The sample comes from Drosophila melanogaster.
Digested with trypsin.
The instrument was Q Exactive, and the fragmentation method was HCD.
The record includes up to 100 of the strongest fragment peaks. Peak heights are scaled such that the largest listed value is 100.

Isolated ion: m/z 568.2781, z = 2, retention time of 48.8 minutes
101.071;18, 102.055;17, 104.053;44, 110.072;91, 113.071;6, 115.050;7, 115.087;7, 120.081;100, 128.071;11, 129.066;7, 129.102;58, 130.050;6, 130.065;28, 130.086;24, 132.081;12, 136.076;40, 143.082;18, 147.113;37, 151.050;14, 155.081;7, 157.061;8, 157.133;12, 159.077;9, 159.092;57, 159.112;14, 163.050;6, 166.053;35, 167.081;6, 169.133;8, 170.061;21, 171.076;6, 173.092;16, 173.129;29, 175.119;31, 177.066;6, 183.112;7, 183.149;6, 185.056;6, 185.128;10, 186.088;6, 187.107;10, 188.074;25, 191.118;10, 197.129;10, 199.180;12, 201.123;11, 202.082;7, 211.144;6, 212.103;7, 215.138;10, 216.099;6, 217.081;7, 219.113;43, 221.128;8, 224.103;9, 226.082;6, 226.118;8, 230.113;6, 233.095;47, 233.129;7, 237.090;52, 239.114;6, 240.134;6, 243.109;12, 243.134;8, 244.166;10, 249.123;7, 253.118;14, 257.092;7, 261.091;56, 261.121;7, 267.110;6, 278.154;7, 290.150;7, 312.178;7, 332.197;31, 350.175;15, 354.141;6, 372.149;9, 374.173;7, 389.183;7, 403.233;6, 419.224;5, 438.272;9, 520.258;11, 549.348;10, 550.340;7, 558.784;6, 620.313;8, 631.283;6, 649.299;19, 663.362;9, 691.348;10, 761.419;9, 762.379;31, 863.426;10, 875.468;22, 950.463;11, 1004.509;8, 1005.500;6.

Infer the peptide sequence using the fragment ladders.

Given a precursor m/z of 568.2781 and a charge of 2+, the neutral mass equals 1134.542 Da.

Reading the y ions from the C-terminus, with water plus a proton (19.018) as the start:
y1 147.113: +128.095 = K
y2 278.154: +131.041 = M
y4 520.258: +242.104 = a gap (could be N + Q, in either order)
y5 649.299: +129.041 = E
y6 762.379: +113.080 = L/I
y7 875.468: +113.089 = L/I
y8 1004.509: +129.041 = E
Step from the last y ion to MH+: 131.04 = M

b series, read from the N-terminus, beginning at a proton (1.007):
b2 261.091: +260.084 = a gap (could be E + M, in either order)
b3 374.173: +113.082 = L/I

Putting the steps together: MELLE[gap 242.104]MK. This is not a full sequence. Read L as L or I.

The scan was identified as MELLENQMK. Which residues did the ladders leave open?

- NQ: calculated 242.102, observed 242.104
The peptide's calculated mass is 1134.541 Da.

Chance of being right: 99%
Assignments:
ion	m/z
Q immonium	101.071
E immonium	102.055
M immonium	104.053
y1-H2O	129.102
y1-NH3	130.086
y1	147.113
a2	233.095
b2	261.091
y2	278.154
internal-ENQ-H2O	354.141
internal-ENQ	372.149
b3	374.173
y3-NH3	389.183
y4	520.258
y5-H2O	631.283
y5	649.299
y6	762.379
y7	875.468
y8	1004.509